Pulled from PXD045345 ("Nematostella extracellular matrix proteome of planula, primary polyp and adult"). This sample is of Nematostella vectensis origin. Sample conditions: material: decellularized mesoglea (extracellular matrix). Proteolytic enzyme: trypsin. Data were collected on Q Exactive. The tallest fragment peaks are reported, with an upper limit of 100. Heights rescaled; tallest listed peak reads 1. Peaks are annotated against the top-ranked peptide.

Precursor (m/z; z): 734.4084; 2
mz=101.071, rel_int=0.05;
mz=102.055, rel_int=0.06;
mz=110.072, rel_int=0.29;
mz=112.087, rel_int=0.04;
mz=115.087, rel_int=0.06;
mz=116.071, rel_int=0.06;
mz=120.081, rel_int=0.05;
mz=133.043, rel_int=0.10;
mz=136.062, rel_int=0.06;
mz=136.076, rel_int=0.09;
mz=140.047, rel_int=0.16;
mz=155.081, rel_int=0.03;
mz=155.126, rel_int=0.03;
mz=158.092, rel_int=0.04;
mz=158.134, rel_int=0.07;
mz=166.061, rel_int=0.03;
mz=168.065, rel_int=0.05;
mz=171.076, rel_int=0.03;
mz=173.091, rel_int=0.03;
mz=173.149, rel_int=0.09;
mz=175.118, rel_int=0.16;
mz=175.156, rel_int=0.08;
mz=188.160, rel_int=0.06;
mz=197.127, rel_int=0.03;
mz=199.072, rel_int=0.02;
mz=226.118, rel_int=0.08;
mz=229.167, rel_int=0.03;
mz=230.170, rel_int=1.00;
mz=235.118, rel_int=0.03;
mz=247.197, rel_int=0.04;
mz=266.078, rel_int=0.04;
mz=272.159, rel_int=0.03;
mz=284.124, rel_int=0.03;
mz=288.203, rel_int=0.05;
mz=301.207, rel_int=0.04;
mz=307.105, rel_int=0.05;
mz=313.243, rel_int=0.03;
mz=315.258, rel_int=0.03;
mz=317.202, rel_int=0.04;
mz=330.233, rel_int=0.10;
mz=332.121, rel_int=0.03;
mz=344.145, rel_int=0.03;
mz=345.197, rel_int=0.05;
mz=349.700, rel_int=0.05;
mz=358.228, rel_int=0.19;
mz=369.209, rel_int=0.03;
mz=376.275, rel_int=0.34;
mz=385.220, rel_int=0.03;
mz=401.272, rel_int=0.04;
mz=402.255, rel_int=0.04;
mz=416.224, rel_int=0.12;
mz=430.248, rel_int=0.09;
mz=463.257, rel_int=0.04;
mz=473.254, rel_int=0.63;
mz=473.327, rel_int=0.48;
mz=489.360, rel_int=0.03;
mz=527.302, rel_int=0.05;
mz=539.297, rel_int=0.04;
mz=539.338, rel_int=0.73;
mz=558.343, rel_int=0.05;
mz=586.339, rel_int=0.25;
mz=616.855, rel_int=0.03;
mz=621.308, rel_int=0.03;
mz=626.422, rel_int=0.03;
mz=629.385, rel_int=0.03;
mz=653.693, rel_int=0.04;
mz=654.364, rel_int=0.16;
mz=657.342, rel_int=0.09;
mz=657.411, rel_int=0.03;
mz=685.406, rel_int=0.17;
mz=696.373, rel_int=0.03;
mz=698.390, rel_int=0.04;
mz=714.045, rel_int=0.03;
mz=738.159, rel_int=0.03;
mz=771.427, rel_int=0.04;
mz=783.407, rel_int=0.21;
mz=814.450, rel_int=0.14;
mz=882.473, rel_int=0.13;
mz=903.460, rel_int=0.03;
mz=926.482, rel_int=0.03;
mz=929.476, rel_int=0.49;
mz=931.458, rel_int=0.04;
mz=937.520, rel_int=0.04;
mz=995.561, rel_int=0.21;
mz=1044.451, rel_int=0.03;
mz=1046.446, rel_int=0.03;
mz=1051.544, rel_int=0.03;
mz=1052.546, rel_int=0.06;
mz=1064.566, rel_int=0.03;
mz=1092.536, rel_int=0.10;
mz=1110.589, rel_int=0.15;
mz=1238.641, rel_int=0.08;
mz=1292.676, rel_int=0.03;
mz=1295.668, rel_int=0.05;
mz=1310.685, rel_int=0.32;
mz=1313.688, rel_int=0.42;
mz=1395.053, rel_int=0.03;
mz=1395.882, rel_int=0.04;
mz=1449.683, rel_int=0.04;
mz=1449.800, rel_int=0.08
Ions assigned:
376.275: y1 +K(tmt)
539.338: y2 +Y
654.364: y3 +D
783.407: y4 +E
882.473: y5 +V
995.561: y6 +L
1110.589: y7 +D
358.228: b1 +(tmt)-Q
473.254: b2 +D
586.339: b3 +L
685.406: b4 +V
814.450: b5 +E
929.476: b6 +D
1092.536: b7 +Y
330.233: a1
558.343: a3
657.411: a4
344.145: internal VED
101.071: immonium Q
102.055: immonium E
136.076: immonium Y
230.170: cleaved tag
Hits:
  (tmt)-QDLVEDYK(tmt), probability 99%
Precursor error: -0.0 ppm; Intensity explained: 51%; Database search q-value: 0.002; Order not fixed by the main ion series: none